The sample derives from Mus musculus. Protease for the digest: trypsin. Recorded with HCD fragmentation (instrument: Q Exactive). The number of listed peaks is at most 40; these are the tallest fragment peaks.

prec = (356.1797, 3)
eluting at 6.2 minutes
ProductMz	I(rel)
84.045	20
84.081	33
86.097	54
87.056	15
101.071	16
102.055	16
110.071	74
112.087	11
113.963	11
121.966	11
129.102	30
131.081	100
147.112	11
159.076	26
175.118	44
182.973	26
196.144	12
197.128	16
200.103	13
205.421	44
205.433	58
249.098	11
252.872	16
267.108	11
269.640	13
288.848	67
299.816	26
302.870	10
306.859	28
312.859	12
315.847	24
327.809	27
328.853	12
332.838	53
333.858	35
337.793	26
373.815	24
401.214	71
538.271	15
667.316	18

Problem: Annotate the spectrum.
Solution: {"y1 +R": 175.118, "y3 +PE": 401.214, "y4 +H": 538.271, "y4 2+": 269.640, "y5 +E": 667.316, "b2 +SA": 159.076, "a2": 131.081, "Imm-E-H2O": 84.045, "Imm-L/I": 86.097, "Imm-Q": 101.071, "Imm-E": 102.055, "Imm-H": 110.071, "Imm-R-NH3": 112.087}

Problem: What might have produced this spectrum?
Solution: SAQLEHPER
Reliability: confident